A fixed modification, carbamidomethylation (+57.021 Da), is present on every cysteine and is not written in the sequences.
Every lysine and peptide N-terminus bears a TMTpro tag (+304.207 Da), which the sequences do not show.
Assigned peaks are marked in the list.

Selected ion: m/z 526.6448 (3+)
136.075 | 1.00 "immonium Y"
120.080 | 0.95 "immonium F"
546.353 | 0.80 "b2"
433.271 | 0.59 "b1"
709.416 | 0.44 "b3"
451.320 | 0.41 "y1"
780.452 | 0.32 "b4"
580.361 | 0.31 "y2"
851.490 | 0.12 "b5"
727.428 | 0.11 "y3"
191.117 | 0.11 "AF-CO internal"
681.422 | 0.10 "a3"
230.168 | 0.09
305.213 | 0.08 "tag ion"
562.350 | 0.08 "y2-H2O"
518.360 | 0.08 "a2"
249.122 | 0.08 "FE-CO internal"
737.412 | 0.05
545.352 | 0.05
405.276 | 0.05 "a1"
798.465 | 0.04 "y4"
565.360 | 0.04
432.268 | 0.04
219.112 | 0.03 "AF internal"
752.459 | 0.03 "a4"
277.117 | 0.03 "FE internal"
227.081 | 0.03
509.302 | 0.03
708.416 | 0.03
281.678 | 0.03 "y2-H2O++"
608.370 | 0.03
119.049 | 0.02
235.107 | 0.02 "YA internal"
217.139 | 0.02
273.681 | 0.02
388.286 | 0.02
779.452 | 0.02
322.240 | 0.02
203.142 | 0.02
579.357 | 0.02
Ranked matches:
  QLYAAFEK (prob. 0.99)
Calculated mass: 1576.9110 Da | Backbone bonds with an ion: 7 of 7 | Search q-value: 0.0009

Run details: Protease for the digest: trypsin. Instrument: Orbitrap Exploris 480. Charge deconvolution was applied to those fragments whose charge was readable.